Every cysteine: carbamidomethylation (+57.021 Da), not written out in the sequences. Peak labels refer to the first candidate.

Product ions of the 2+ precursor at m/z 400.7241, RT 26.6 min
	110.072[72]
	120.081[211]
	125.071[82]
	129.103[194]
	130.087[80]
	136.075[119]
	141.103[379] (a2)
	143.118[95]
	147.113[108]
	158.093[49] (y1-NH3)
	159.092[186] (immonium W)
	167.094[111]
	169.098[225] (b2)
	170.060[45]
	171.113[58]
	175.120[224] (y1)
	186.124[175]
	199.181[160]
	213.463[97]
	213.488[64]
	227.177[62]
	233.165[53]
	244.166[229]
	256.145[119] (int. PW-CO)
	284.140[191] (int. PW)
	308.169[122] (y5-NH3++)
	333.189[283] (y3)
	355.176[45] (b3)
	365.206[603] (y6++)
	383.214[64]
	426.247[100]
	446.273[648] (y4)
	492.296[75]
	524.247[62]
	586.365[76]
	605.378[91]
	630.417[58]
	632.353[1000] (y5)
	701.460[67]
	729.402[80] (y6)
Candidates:
1. APWLSAR | 99%
PTMs: none
Calculated monoisotopic mass: 799.4341 Da
Explained intensity: 61%
Cleavages seen: 5 of 6
Protein: Chemokine (C-C motif) ligand 34b, duplicate 9 precursor (ccl34b.9, A9ZPE2)
Protein positions: 96-102
Species: Danio rerio
Measured neutral mass: 799.434 Da

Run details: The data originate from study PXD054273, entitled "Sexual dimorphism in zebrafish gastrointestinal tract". The specimen is from Danio rerio. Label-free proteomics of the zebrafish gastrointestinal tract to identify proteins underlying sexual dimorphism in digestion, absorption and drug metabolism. Conditions of this sample: material: gastrointestinal tract. Peptides were produced with trypsin as the protease. Fragmentation by HCD; spectra measured on Q Exactive HF.